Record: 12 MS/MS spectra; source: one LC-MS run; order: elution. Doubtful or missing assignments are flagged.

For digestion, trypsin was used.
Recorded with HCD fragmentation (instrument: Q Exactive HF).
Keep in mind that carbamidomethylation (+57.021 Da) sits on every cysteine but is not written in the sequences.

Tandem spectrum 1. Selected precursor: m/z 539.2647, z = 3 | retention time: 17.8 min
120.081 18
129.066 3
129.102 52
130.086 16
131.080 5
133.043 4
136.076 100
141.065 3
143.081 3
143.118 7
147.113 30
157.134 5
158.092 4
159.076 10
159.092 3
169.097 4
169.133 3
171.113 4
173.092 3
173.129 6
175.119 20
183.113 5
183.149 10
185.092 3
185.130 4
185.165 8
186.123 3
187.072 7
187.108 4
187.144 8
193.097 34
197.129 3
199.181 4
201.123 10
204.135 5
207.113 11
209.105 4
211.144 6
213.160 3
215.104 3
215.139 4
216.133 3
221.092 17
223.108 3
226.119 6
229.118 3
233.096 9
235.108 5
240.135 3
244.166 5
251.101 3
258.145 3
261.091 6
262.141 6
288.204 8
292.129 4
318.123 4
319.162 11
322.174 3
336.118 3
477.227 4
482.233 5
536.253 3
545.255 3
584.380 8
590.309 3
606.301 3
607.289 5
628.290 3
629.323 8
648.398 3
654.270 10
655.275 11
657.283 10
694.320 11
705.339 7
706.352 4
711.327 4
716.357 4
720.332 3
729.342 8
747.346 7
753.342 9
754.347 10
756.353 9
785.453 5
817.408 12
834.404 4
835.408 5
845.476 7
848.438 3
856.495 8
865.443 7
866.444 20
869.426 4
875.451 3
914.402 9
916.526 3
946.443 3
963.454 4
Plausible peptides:
1) ASKEETTIVDGYGDK selected as M+3, probability 0.99
Theoretical neutral mass: 1611.7628 Da
Peak identities: 147.113 y(1); 262.141 y(2); 319.162 y(3); 482.233 y(4); 654.270 y(6); 753.342 y(7); 159.076 b(2); 545.255 b(5); 747.346 b(7); 129.102 y(1)-H2O; 130.086 y(1)-NH3; 141.065 b(2)-H2O; 628.290 b(6)-H2O; 729.342 b(7)-H2O; 131.080 a(2); 336.118 DGY internal; 136.076 imm Y; 655.275 y(6) isotope; 754.347 y(7) isotope

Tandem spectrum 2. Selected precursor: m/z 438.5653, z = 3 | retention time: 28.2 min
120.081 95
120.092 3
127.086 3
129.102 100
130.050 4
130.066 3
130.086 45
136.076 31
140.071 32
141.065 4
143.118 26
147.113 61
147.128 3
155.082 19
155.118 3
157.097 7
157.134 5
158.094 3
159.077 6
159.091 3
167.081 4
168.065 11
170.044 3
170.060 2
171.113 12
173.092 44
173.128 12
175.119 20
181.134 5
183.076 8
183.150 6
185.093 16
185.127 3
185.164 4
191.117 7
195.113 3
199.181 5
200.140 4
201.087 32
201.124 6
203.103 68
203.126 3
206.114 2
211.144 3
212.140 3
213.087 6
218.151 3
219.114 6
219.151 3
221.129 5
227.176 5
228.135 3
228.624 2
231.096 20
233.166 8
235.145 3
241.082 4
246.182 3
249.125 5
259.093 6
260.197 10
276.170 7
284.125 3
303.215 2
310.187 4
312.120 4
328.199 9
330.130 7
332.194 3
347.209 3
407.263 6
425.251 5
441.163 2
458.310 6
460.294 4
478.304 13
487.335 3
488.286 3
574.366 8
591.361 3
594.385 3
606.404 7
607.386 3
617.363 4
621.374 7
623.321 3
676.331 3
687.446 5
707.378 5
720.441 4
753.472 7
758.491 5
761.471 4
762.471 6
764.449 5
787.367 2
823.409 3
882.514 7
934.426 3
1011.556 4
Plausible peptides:
1) TEAEEFKAFIK selected as M+1, probability 0.99
Theoretical neutral mass: 1311.6711 Da
Peak identities: 147.113 y(1); 260.197 y(2); 407.263 y(3); 478.304 y(4); 606.404 y(5); 753.472 y(6); 882.514 y(7); 1011.556 y(8); 231.096 b(2); 129.102 y(1)-H2O; 130.086 y(1)-NH3; 460.294 y(4)-H2O; 213.087 b(2)-H2O; 284.125 b(3)-H2O; 203.103 a(2); 312.120 EAE-H2O internal; 330.130 EAE internal; 347.209 FKA internal; 120.081 imm F

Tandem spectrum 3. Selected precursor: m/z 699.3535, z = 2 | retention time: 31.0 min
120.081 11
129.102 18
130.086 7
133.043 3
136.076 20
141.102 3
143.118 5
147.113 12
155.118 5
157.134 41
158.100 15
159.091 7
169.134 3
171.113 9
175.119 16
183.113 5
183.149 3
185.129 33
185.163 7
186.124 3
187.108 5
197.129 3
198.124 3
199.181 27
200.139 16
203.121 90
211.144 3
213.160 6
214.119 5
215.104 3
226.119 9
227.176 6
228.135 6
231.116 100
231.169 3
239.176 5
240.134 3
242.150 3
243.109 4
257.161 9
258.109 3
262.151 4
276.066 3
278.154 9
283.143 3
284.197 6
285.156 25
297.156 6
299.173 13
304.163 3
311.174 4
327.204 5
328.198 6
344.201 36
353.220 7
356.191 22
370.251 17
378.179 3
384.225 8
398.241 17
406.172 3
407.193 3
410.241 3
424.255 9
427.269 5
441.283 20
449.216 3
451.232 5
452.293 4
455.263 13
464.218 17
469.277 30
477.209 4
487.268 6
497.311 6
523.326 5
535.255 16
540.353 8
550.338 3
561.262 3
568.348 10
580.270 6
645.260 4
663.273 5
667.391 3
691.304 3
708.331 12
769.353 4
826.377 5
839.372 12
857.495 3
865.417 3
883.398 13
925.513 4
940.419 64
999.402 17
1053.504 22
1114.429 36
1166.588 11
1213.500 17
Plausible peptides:
1) MVLIGGGAYAGEMK selected as M+1, probability 0.99
Theoretical neutral mass: 1395.6890 Da
Peak identities: 147.113 y(1); 278.154 y(2); 407.193 y(3); 464.218 y(4); 535.255 y(5); 769.353 y(7); 826.377 y(8); 883.398 y(9); 940.419 y(10); 1053.504 y(11); 1166.588 y(12); 231.116 b(2); 344.201 b(3); 129.102 y(1)-H2O; 130.086 y(1)-NH3; 203.121 a(2); 228.135 IGG internal; 243.109 GGGA internal; 258.109 AGE internal; 284.197 LIG internal; 285.156 IGGG internal; 136.076 imm Y

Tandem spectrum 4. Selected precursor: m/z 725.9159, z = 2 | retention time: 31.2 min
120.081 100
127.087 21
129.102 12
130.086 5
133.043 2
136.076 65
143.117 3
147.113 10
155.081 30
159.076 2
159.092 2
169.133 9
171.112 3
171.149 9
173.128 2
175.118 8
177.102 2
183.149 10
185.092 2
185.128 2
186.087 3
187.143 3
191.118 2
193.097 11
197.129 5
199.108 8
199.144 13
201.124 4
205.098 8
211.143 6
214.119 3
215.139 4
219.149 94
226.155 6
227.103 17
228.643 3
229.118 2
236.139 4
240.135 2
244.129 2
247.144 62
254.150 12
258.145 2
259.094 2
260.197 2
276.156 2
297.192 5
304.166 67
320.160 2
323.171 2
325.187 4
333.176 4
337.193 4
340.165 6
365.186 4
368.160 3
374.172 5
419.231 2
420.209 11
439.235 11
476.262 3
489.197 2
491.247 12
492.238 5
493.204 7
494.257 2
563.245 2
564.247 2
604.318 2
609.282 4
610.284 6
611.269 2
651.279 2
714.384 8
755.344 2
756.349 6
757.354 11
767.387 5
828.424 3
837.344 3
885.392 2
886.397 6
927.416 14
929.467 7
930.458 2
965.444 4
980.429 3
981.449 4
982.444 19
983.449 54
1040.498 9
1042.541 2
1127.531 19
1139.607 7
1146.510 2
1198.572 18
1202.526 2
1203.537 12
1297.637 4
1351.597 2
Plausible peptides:
1) VVIPITGAGLNGPDK, probability 0.50
2) anything else, probability 0.50
Peak identities: 147.113 y(1); 828.424 y(9); 929.467 y(10); 1042.541 y(11); 1139.607 y(12); 199.144 b(2); 129.102 y(1)-H2O; 130.086 y(1)-NH3; 244.129 y(2)-H2O; 171.149 a(2)

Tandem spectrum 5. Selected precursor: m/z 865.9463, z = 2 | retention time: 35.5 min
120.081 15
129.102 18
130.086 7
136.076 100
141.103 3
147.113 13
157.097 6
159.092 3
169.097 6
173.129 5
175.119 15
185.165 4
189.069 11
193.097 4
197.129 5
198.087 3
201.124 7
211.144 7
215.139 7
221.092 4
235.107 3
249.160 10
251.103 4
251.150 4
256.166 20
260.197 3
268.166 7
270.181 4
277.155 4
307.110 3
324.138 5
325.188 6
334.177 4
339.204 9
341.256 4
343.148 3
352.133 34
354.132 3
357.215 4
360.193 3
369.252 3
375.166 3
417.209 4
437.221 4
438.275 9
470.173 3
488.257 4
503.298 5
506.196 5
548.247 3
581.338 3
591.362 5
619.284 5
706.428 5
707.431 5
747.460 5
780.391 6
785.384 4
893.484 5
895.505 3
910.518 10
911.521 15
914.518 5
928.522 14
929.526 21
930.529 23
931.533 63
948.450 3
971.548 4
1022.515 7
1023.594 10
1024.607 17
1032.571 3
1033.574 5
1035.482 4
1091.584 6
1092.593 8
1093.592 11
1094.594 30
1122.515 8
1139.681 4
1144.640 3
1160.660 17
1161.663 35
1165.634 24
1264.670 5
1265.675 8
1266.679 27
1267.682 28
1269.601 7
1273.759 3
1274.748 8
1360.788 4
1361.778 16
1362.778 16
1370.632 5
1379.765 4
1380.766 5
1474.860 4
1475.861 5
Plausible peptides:
1) MGYLTAYPTNLGTGLR selected as M+3, probability 0.70
2) anything else, probability 0.30
Peak identities: 175.119 y(1); 503.298 y(5); 928.522 y(9); 1091.584 y(10); 189.069 b(2); 352.133 b(3); 910.518 y(9)-H2O; 324.138 a(3); 334.177 GYL internal; 136.076 imm Y; 911.521 y(9)-H2O isotope; 929.526 y(9) isotope; 930.529 y(9) 2nd isotope; 931.533 y(9) 3rd isotope; 1092.593 y(10) isotope; 1093.592 y(10) 2nd isotope; 1094.594 y(10) 3rd isotope

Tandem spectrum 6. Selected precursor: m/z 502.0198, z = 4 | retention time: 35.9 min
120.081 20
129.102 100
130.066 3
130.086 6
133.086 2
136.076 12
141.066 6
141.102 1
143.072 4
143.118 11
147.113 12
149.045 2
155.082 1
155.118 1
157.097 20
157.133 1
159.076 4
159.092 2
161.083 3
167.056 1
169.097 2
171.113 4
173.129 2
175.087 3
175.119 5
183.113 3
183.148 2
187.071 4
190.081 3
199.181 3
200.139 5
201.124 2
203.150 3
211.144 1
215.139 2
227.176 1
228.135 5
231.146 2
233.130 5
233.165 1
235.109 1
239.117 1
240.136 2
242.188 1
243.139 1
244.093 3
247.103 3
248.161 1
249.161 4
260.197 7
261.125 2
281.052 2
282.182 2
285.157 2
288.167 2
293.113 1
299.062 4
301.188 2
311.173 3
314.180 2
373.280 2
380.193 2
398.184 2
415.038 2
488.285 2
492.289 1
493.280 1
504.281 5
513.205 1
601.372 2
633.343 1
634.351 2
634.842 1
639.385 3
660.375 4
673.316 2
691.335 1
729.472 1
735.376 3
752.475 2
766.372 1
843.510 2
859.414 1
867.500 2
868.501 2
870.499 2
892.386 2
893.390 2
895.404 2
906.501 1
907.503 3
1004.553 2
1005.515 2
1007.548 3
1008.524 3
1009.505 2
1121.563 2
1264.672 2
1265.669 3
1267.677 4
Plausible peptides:
1) GVADGLNLPYHDIHEILK selected as M+1, probability 0.98
Theoretical neutral mass: 2003.0476 Da
Peak identities: 147.113 y(1); 260.197 y(2); 373.280 y(3); 639.385 y(5); 867.500 y(7); 1004.553 y(8); 1264.672 y(10); 157.097 b(2); 228.135 b(3); 130.086 y(1)-NH3; 242.188 y(2)-H2O; 129.102 a(2); 200.139 a(3); 143.118 VA-CO internal; 159.076 AD-CO internal; 171.113 VA internal; 183.148 LP-CO internal; 187.071 AD internal; 199.181 IL-CO internal; 211.144 LP internal; 227.176 IL internal; 233.130 PY-CO internal; 244.093 ADG internal; 261.125 PY internal; 285.157 GLN internal; 380.193 IHE internal; 398.184 PYH internal; 493.280 IHEI internal; 136.076 imm Y; 868.501 y(7) isotope; 1265.669 y(10) isotope

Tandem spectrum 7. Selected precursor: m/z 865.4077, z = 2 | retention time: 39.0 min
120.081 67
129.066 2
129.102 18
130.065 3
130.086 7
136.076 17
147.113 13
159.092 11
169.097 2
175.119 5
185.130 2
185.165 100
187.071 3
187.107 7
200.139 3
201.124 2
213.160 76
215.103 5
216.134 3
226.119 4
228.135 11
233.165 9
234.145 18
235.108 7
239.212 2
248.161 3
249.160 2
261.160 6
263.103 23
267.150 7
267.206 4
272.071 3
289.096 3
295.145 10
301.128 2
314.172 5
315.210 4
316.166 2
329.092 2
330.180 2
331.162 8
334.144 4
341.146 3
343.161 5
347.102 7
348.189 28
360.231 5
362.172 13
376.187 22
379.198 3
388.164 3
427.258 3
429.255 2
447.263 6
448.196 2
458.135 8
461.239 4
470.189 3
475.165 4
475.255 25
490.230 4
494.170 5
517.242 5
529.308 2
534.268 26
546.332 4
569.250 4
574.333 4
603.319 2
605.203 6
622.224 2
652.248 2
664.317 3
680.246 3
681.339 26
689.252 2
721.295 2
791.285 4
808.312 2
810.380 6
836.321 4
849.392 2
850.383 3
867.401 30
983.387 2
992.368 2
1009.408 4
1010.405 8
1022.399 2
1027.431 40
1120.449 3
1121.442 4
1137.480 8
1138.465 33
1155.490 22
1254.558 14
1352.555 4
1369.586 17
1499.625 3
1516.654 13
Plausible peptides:
1) VLFDVQCGEFWNSK selected as M+1, probability 0.99
Theoretical neutral mass: 1727.7977 Da
Peak identities: 147.113 y(1); 234.145 y(2); 348.189 y(3); 534.268 y(4); 681.339 y(5); 810.380 y(6); 867.401 y(7); 1027.431 y(8); 1155.490 y(9); 1254.558 y(10); 1369.586 y(11); 1516.654 y(12); 213.160 b(2); 360.231 b(3); 475.255 b(4); 129.102 y(1)-H2O; 130.086 y(1)-NH3; 216.134 y(2)-H2O; 330.180 y(3)-H2O; 331.162 y(3)-NH3; 517.242 y(4)-NH3; 849.392 y(7)-H2O; 1010.405 y(8)-NH3; 1137.480 y(9)-H2O; 1138.465 y(9)-NH3; 1352.555 y(11)-NH3; 1499.625 y(12)-NH3; 185.165 a(2); 447.263 a(4); 187.071 GE internal; 187.107 DV-CO internal; 200.139 VQ-CO internal; 215.103 DV internal; 228.135 VQ internal; 233.165 LF-CO internal; 235.108 FD-CO internal; 261.160 LF internal; 263.103 FD internal; 289.096 QC internal; 301.128 WN internal; 329.092 CGE-H2O internal; 343.161 DVQ internal; 347.102 CGE internal; 362.172 FDV internal; 376.187 LFD internal; 388.164 VQC internal; 448.196 FWN internal; 475.165 QCGE internal; 490.230 FDVQ internal; 494.170 CGEF internal; 120.081 imm F; 159.092 imm W

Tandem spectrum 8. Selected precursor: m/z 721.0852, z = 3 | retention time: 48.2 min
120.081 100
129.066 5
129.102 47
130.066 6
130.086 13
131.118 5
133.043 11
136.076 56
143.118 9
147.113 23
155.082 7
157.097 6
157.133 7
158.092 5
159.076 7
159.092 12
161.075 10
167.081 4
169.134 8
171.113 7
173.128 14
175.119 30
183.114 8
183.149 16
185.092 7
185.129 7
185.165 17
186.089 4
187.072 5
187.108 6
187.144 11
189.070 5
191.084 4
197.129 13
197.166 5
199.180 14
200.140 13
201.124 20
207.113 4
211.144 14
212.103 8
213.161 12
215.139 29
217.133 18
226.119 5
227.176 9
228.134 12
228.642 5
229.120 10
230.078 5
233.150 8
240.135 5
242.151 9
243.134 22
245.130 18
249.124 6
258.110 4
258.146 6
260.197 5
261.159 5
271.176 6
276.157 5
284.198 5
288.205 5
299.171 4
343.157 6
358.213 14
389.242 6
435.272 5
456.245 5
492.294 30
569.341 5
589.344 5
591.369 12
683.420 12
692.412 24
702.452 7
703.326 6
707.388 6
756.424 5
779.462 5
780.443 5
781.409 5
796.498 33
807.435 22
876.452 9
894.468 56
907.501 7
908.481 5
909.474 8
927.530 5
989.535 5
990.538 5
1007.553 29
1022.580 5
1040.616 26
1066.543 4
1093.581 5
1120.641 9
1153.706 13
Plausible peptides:
1) KVIIDNLPFLLSDTVGFIR selected as M+1, probability 0.99
Theoretical neutral mass: 2159.2354 Da
Peak identities: 175.119 y(1); 288.205 y(2); 435.272 y(3); 492.294 y(4); 591.369 y(5); 692.412 y(6); 807.435 y(7); 894.468 y(8); 1007.553 y(9); 1120.641 y(10); 683.420 b(6); 796.498 b(7); 1040.616 b(9); 1153.706 b(10); 158.092 y(1)-NH3; 271.176 y(2)-NH3; 876.452 y(8)-H2O; 989.535 y(9)-H2O; 990.538 y(9)-NH3; 211.144 b(2)-NH3; 779.462 b(7)-NH3; 240.135 TVG-H2O internal; 258.146 TVG internal; 358.213 LPF internal; 456.245 IIDN internal; 120.081 imm F

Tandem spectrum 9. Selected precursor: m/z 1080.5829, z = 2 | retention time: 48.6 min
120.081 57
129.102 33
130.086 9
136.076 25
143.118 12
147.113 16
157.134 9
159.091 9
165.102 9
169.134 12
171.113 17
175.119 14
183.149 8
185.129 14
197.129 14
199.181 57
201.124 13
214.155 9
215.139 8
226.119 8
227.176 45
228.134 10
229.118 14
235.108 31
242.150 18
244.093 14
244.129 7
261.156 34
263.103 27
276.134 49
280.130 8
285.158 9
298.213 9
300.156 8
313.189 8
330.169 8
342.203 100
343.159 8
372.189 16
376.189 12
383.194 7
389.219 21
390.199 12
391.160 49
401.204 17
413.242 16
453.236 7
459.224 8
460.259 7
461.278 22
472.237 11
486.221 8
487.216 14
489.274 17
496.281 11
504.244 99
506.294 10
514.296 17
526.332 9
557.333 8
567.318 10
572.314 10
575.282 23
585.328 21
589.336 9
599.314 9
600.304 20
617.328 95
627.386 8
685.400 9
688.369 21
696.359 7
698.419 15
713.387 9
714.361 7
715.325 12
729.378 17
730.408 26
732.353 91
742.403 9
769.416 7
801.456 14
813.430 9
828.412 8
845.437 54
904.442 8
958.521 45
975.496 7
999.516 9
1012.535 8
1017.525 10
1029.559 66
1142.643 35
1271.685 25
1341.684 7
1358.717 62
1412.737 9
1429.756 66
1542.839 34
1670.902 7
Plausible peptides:
1) LLDFQLASEIALIDLNENK selected as M+1, probability 0.99
Theoretical neutral mass: 2158.1522 Da
Peak identities: 147.113 y(1); 261.156 y(2); 390.199 y(3); 504.244 y(4); 732.353 y(6); 845.437 y(7); 958.521 y(8); 1029.559 y(9); 1142.643 y(10); 1271.685 y(11); 1358.717 y(12); 1429.756 y(13); 1670.902 y(15); 227.176 b(2); 342.203 b(3); 489.274 b(4); 617.328 b(5); 730.408 b(6); 801.456 b(7); 1017.525 b(9); 1542.839 b(14); 129.102 y(1)-H2O; 130.086 y(1)-NH3; 244.129 y(2)-NH3; 372.189 y(3)-H2O; 487.216 y(4)-NH3; 715.325 y(6)-NH3; 828.412 y(7)-NH3; 1012.535 y(9)-NH3; 1341.684 y(12)-NH3; 1412.737 y(13)-NH3; 599.314 b(5)-H2O; 600.304 b(5)-NH3; 713.387 b(6)-NH3; 999.516 b(9)-H2O; 199.181 a(2); 461.278 a(4); 589.336 a(5); 157.134 LA-CO internal; 185.129 LA internal; 201.124 LD-CO internal; 214.155 QL-CO internal; 228.134 LN internal; 229.118 LD internal; 235.108 DF-CO internal; 242.150 QL internal; 244.093 NE internal; 263.103 DF internal; 276.134 FQ internal; 298.213 IAL internal; 313.189 QLA internal; 330.169 SEI internal; 343.159 DLN internal; 376.189 LDF internal; 389.219 FQL internal; 391.160 DFQ internal; 401.204 LASE internal; 413.242 ALID internal; 460.259 FQLA internal; 120.081 imm F

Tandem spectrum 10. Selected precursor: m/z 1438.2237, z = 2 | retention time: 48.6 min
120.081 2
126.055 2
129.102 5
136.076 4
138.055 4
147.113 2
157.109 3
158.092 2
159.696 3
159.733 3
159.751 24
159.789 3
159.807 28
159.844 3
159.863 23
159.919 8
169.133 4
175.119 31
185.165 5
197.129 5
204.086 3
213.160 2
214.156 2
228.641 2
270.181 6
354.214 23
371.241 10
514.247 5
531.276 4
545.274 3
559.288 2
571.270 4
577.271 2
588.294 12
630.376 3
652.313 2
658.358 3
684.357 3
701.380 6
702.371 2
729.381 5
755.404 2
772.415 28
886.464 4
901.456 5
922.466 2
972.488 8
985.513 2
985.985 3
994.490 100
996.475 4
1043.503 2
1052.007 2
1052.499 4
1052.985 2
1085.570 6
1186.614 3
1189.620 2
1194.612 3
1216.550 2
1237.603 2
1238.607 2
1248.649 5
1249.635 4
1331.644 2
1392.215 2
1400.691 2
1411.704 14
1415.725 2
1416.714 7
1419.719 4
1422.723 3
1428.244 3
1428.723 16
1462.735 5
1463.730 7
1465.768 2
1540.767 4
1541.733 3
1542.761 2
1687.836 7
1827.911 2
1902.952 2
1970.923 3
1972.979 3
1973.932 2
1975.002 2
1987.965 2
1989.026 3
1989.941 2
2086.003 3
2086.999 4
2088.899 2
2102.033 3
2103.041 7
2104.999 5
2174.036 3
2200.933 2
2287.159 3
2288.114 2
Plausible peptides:
1) VIGMSGLLDGSRFEYYLAEAIGCPVR selected as M+2, probability 0.99
Theoretical neutral mass: 2872.4252 Da
Peak identities: 175.119 y(1); 371.241 y(3); 531.276 y(4); 588.294 y(5); 701.380 y(6); 772.415 y(7); 901.456 y(8); 972.488 y(9); 1085.570 y(10); 1248.649 y(11); 1411.704 y(12); 1540.767 y(13); 1687.836 y(14); 922.466 y(15)++; 1987.965 y(17); 994.490 y(17)++; 1052.007 y(18)++; 213.160 b(2); 270.181 b(3); 545.274 b(6); 658.358 b(7); 886.464 b(9); 1186.614 b(12); 1462.735 b(14); 1972.979 b(18); 2102.033 b(19); 157.109 y(1)-H2O; 158.092 y(1)-NH3; 354.214 y(3)-NH3; 514.247 y(4)-NH3; 571.270 y(5)-NH3; 684.357 y(6)-NH3; 1970.923 y(17)-NH3; 985.985 y(17)-NH3++; 2086.003 y(18)-NH3; 1043.503 y(18)-NH3++; 185.165 a(2); 1428.723 precursor-NH3++; 169.133 PV-CO internal; 197.129 PV internal; 120.081 imm F; 136.076 imm Y; 1463.730 b(14) isotope; 2086.999 y(18)-NH3 isotope; 2103.041 b(19) isotope

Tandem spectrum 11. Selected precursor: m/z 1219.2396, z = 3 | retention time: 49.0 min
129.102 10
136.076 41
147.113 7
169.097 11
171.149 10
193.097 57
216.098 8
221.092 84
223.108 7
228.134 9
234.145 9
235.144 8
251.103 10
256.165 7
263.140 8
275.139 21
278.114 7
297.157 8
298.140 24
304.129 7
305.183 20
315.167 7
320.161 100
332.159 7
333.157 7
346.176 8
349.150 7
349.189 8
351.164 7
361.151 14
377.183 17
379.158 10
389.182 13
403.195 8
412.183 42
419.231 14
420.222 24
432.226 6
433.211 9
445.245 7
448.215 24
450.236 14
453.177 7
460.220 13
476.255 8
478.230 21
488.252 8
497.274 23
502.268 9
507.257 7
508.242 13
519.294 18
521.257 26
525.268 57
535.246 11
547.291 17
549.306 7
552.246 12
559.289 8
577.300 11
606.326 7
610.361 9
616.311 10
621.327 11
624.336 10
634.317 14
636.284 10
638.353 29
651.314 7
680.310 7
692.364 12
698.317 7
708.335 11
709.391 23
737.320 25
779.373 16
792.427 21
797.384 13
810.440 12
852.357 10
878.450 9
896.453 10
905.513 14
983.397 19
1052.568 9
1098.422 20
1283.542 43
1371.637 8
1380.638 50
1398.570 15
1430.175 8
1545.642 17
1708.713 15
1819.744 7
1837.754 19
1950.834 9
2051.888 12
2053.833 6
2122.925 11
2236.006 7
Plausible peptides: none found

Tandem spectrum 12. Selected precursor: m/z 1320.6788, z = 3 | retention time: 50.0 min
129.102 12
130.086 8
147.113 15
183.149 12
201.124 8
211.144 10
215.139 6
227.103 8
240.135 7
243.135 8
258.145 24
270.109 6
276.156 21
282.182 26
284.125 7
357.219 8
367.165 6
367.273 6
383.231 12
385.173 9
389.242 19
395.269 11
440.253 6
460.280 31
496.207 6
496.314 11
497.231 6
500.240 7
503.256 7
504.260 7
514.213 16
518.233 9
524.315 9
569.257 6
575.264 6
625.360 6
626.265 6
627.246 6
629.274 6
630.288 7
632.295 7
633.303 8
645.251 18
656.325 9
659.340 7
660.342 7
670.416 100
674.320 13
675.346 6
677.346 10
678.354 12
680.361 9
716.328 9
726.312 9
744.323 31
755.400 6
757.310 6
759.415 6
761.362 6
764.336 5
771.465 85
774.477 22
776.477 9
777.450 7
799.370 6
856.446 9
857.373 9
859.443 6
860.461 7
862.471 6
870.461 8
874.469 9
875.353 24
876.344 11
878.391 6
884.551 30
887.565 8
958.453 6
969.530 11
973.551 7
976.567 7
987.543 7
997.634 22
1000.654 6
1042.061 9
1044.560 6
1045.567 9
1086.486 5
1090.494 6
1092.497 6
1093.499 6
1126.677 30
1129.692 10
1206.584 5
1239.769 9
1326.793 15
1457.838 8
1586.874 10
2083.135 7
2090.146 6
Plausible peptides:
1) TTDVTGVVTLPEGTEMVM(+15.99)PGDNIEMSIELITPIAIEK, probability 0.45
2) TTDVTGVVTLPEGTEM(+15.99)VMPGDNIEMSIELITPIAIEK, probability 0.40
Peak identities (top candidate): 147.113 y(1); 276.156 y(2); 389.242 y(3); 460.280 y(4); 670.416 y(6); 771.465 y(7); 884.551 y(8); 997.634 y(9); 1126.677 y(10); 1239.769 y(11); 1326.793 y(12); 1457.838 y(13); 1586.874 y(14); 1042.061 y(19)++; 575.264 b(6); 987.543 b(10); 129.102 y(1)-H2O; 130.086 y(1)-NH3; 258.145 y(2)-H2O; 500.240 b(5)-H2O; 656.325 b(7)-H2O; 755.400 b(8)-H2O; 856.446 b(9)-H2O; 969.530 b(10)-H2O; 183.149 LP-CO internal; 201.124 VT internal; 211.144 LP internal; 215.139 TL internal; 227.103 PE internal; 243.135 IE internal; 270.109 PGD internal; 282.182 PIA internal; 284.125 PEG internal; 383.231 TPIA internal; 385.173 PEGT internal; 395.269 PIAI internal; 514.213 PEGTE internal; 524.315 PIAIE internal